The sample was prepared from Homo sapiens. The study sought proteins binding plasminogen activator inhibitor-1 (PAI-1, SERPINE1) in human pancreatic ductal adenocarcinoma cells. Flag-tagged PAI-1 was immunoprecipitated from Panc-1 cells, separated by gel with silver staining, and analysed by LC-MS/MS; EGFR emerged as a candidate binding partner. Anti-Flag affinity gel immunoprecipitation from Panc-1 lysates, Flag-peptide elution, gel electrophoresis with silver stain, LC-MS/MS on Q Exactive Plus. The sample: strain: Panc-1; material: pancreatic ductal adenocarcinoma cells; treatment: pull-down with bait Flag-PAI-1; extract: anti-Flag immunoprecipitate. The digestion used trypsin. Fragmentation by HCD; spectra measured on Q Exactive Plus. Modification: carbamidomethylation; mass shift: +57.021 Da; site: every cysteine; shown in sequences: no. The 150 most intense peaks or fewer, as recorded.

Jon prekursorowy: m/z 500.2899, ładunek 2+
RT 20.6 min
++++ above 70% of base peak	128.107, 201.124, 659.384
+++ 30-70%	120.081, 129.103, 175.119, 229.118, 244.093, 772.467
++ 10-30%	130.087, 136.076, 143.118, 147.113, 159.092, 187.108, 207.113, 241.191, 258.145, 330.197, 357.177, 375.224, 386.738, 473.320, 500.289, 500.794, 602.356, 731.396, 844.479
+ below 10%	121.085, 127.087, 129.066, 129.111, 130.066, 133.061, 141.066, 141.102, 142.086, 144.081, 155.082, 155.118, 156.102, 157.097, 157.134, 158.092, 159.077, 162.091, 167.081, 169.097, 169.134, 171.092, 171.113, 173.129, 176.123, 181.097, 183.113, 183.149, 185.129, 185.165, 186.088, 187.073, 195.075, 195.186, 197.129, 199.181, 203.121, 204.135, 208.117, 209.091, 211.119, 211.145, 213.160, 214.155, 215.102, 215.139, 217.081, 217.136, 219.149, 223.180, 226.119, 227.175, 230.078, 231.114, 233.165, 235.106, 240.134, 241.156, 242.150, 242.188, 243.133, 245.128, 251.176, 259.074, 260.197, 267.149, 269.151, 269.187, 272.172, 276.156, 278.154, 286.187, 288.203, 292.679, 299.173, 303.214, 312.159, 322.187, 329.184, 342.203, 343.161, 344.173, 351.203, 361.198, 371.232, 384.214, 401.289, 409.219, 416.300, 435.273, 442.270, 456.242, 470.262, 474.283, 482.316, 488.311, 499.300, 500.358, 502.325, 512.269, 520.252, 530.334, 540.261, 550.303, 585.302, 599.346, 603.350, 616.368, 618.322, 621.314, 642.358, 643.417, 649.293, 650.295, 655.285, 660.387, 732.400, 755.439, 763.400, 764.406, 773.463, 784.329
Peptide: [Acetyl]-LLDQIVEK [moderate, 75%]
Peaks accounted for: 128.11 -> a1, 129.10 -> y1-H2O, 147.11 -> y1, 731.40 -> y6, 241.19 -> a2, 130.09 -> y1-NH3, 375.22 -> y3, 258.15 -> y2-H2O, 844.48 -> y7, 500.79 -> precursor^2 M+1, 500.29 -> precursor^2, 276.16 -> y2, 732.40 -> y6 M+1, 488.31 -> y4, 616.37 -> y5, 512.27 -> b4, 129.11 -> a1 M+1, 599.35 -> y5-NH3, 269.19 -> b2, 251.18 -> b2-H2O, 384.21 -> b3, 156.10 -> b1